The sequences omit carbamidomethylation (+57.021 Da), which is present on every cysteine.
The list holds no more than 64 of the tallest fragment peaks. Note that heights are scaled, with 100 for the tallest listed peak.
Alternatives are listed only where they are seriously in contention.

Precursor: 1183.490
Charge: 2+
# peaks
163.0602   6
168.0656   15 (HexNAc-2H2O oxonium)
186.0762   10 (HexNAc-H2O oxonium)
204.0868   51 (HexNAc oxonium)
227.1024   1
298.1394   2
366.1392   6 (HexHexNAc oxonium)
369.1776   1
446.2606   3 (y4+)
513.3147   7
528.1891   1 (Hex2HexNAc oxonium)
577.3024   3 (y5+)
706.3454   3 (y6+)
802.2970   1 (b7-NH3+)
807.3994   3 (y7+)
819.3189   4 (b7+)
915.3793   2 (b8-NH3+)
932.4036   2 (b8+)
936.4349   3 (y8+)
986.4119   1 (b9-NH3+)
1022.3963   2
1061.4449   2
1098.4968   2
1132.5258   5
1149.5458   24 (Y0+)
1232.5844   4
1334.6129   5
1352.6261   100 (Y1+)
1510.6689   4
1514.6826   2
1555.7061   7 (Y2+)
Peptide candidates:
#1 VN[+1216.4229]ETEMDIAK, 90%
Formula: C93H156N14O54S | Source protein: Protein CREG1 (CREG1, O75629) | Residues: 159-168 | Order taken from the database: V1-N2, A9-K10

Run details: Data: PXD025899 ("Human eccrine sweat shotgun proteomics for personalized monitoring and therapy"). The sample material stems from Homo sapiens. The digesting enzyme was trypsin. Which instrument? Q Exactive Plus. Peaks come from MaxQuant's processed lists, in which most multiply charged fragments are given as 1+.